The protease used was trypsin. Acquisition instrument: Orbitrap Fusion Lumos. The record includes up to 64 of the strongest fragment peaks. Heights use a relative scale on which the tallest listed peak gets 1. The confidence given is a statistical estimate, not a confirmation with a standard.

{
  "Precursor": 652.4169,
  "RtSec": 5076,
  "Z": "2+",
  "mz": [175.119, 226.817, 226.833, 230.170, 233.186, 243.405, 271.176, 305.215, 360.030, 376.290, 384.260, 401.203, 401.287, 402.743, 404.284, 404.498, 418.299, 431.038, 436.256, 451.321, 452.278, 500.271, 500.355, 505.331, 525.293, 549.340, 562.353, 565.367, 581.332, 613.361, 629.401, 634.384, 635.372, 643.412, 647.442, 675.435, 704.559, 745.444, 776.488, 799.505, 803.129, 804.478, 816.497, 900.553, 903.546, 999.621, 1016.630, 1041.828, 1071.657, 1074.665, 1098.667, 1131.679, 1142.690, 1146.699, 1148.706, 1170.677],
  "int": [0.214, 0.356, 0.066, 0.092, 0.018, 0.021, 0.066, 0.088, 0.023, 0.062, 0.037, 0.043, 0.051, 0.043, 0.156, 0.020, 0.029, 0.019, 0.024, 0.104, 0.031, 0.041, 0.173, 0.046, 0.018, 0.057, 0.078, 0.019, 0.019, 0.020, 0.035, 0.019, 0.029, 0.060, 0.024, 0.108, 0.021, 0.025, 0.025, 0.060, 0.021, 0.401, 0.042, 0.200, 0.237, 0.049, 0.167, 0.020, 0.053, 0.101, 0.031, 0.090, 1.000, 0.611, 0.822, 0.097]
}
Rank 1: [TMTpro]-VTGLEVLLR
Match probability: 0.99
PTMs: a TMTpro tag on the N-terminus
Formula: C53[13C]7H107N13[15N]2O16
Monoisotopic mass: 1302.8196 Da
Explained intensity: 37%
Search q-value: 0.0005
Measured neutral mass: 1302.819 Da
Peak identities: {"175.119": "y(1)", "271.176": "y(2)-NH3", "305.215": "tag ion", "376.290": "a(1)", "384.260": "y(3)-NH3", "401.203": "internal-TGLE", "401.287": "y(3)", "404.284": "b(1)", "500.355": "y(4)", "505.331": "b(2)", "562.353": "b(3)", "629.401": "y(5)", "643.412": "parent-H2O(2+)", "647.442": "a(4)", "675.435": "b(4)", "776.488": "a(5)", "799.505": "y(7)", "804.478": "b(5)", "900.553": "y(8)", "903.546": "b(6)", "1016.630": "b(7)"}